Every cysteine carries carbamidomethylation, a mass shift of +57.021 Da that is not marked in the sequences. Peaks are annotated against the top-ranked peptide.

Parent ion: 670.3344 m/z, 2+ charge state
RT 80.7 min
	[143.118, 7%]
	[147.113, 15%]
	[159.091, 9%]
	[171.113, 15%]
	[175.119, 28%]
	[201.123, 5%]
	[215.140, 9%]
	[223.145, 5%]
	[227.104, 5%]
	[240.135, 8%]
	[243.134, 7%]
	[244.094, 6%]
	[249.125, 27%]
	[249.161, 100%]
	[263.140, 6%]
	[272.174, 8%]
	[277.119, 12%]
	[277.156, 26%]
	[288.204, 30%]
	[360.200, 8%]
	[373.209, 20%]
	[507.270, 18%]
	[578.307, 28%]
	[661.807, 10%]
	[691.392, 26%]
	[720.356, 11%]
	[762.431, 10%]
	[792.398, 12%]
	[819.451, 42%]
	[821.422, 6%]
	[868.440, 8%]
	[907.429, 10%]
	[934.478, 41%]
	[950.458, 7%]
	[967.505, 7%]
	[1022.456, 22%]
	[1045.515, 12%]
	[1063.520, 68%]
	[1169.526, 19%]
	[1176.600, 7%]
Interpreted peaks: 175.12 y1 +R, 360.20 y3 +AN, 507.27 y4 +F, 578.31 y5 +A, 691.39 y6 +L, 762.43 y7 +A, 819.45 y8 +G, 934.48 y9 +D, 1063.52 y10 +E, 1176.60 y11 +L, 277.16 b2 +YL, 373.21 y7-NH3^2, 1045.52 y10-H2O, 249.16 a2, 215.14 internal-LE-CO, 243.13 internal-LE, 244.09 internal-DGA
Candidates, best first:
#1 YLEDGALAFANR: 99%
Monoisotopic mass: 1338.6568 Da | Mass error: -1.9 ppm | Bonds covered: 10 of 11 | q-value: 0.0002

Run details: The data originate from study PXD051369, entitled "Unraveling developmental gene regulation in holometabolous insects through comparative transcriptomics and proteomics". The specimen is from Bombyx mori. Sample conditions: material: whole animal; time: pupa, day 3 post-pupation; stage: pupa. The proteins had been digested by trypsin. Instrument = Orbitrap Exploris 480; fragmentation = HCD.